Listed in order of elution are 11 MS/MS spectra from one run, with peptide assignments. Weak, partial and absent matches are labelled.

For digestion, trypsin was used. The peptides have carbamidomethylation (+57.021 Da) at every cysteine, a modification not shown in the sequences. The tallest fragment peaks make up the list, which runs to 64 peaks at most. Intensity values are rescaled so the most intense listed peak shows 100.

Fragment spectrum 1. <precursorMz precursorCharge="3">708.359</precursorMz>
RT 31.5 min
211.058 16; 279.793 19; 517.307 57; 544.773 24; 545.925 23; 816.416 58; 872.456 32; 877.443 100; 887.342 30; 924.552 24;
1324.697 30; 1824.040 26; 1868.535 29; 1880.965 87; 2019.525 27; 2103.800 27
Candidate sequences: {"NQHIVRPENSASTGDIAASR": "90%"}
Fragment annotation: 517.307 y5 | 872.456 y17(2+) | 877.443 y9 | 1880.965 y18

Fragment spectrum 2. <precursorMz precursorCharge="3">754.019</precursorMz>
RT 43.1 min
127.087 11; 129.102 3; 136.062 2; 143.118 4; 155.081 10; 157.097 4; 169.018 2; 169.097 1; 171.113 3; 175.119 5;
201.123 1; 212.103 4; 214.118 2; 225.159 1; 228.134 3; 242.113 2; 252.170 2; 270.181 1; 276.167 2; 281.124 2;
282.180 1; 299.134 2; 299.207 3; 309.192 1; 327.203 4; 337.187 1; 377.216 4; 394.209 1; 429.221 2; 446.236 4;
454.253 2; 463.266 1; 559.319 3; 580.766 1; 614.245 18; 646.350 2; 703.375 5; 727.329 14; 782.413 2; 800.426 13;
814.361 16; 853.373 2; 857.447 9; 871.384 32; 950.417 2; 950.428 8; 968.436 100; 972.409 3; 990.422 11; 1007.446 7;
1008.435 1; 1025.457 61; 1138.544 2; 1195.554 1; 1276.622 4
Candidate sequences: {"VDLDGNPCGELEEQHIAHAR": "60%"}
Fragment annotation: 175.119 y1 | 454.253 y4

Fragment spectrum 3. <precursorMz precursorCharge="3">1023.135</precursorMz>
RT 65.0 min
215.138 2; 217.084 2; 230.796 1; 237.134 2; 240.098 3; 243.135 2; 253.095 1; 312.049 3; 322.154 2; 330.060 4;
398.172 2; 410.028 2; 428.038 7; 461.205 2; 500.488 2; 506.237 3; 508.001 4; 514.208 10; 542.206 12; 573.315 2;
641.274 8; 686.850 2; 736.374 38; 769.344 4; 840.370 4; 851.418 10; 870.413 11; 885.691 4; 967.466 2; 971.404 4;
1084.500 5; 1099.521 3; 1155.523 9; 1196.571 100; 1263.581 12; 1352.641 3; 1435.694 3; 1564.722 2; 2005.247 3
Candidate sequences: {"SMADHVQAMLAFHEM[Oxidation]GVPTFDYGNNIR": "90%"}
Fragment annotation: 237.134 int(HV) | 253.095 int(DH) | 461.205 int(PTFD) | 514.208 a5 | 542.206 b5 | 573.315 y5 | 641.274 b6 | 736.374 y6 | 769.344 b7 | 840.370 b8 | 971.404 b9 | 1084.500 b10 | 1099.521 y9 | 1155.523 b11 | 1196.571 y10 | 1263.581 y22(2+) | 1352.641 y12 | 1435.694 y13-64

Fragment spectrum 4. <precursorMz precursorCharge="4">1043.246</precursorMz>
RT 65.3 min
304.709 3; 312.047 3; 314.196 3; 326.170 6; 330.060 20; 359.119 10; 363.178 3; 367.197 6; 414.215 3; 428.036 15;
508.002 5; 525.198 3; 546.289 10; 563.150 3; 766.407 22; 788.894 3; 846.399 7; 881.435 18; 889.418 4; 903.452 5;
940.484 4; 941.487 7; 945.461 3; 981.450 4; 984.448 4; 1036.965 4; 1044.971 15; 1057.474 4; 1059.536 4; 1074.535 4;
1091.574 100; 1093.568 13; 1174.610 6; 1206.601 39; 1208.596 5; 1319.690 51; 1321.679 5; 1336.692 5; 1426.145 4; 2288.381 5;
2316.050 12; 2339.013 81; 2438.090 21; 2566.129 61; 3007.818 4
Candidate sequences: {"SYPQHTIITEESGEHAGEEQDVQWVIDPLDGTTNFVK": "90%"}
Fragment annotation: 326.170 int(IDP) | 363.178 int(PQH) | 414.215 int(VQW) | 546.289 y10(2+) | 766.407 y7 | 846.399 b15-18(2+) | 881.435 y8 | 940.484 b8 | 1074.535 y10-17 | 1091.574 y10 | 1206.601 y11 | 1319.690 y12 | 1426.145 b25(2+) | 2339.013 b21 | 2438.090 b22 | 2566.129 b23

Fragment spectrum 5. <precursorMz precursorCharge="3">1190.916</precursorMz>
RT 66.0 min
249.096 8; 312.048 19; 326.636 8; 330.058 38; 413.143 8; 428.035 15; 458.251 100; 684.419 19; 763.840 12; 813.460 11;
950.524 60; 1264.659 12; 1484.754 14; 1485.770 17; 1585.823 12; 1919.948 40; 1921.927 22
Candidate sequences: {"IISSPTWSGLEDEHVSYNAGYTNVHELIPWR": "60%"}
Fragment annotation: 458.251 y3 | 684.419 y5 | 813.460 y6 | 950.524 y7 | 1264.659 y10 | 1484.754 y12 | 1485.770 y12 iso1 | 1919.948 y16

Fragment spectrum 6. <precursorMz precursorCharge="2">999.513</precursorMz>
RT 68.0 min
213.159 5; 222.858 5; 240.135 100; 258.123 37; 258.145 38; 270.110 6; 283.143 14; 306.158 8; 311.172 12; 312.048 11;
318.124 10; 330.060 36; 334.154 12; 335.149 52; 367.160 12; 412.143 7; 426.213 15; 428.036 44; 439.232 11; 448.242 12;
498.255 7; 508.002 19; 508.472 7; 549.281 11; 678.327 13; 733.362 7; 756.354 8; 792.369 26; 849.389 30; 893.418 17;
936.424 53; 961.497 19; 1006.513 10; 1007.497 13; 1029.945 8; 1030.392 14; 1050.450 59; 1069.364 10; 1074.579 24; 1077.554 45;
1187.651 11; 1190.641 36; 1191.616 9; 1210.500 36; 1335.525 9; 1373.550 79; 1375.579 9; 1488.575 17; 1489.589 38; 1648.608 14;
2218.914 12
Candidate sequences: {"YFPDATILALTTNETTAR": "60%"}
Fragment annotation: 283.143 a2 | 893.418 y8 | 1006.513 y9 | 1077.554 y10 | 1190.641 y11

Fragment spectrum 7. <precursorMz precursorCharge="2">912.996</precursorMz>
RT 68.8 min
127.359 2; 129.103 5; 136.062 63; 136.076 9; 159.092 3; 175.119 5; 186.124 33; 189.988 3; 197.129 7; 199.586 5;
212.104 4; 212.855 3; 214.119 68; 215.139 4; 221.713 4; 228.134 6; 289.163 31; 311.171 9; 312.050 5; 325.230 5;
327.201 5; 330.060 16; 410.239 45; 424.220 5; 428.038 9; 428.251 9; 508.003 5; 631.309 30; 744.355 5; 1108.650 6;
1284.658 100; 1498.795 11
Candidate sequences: {"NVITIPLSALGDAVGDNR": "90%"}
Fragment annotation: 175.119 y1 | 186.124 a2 | 197.129 int(IT-18) | 214.119 b2 | 215.139 int(IT) | 228.134 int(AVG) | 289.163 y2 | 327.201 b3 | 410.239 b4-18 | 428.251 b4 | 631.309 y6 | 1284.658 y13 | 1498.795 y15

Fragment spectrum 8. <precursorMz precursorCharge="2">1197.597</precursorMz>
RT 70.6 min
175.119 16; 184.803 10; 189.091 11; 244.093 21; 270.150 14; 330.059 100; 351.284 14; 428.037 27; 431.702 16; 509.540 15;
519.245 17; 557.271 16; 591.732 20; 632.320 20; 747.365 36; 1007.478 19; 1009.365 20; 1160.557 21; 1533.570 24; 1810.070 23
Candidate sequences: {"KNEFDLSSVTIGLGWDINEEK": "60%"}
Fragment annotation: 519.245 y4 | 632.320 y5 | 747.365 b6 | 1160.557 y10

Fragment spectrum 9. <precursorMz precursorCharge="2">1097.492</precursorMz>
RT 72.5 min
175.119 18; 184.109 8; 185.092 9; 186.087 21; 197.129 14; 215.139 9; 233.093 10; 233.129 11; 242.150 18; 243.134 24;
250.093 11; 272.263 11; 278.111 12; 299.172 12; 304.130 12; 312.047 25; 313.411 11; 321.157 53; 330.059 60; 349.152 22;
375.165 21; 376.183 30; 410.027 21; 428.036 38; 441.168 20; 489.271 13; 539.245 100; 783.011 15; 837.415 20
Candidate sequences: {"GGAYYSDAACEVINAIYNDK": "90%"}
Fragment annotation: 186.087 b3 | 299.172 int(INA) | 321.157 a4 | 349.152 b4 | 376.183 y3 | 539.245 y4 | 837.415 y7

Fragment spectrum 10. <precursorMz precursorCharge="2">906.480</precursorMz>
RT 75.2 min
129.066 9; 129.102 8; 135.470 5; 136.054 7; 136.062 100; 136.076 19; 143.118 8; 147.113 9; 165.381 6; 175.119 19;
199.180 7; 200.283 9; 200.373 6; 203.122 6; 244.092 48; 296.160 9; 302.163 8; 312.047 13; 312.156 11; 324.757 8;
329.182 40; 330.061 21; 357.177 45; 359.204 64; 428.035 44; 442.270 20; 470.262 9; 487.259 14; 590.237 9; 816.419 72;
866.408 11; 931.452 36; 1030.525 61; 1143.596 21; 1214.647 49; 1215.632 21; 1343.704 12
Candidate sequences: {"GADLLQALVDSELQPSR": "99%"}
Fragment annotation: 129.066 b2 | 175.119 y1 | 244.092 b3 | 329.182 a4 | 357.177 b4 | 359.204 y3 | 442.270 a5 | 470.262 b5 | 487.259 y4 | 816.419 y7 | 931.452 y8 | 1030.525 y9 | 1143.596 y10 | 1214.647 y11

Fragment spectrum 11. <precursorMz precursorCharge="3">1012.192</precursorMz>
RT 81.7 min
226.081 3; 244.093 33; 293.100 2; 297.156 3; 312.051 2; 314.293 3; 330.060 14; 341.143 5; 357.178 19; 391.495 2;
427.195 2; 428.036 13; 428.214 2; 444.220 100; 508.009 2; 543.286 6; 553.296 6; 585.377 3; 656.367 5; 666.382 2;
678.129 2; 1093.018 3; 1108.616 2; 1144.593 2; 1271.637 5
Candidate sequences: {"DQLAPGGELVLETLVVEGDENTVLVPGDR": "90%"}
Fragment annotation: 226.081 b2-18 | 244.093 b2 | 341.143 int(PGGE) | 357.178 b3 | 427.195 y4-17 | 428.214 b4 | 444.220 y4 | 543.286 y5 | 553.296 int(PGGELV) | 656.367 y6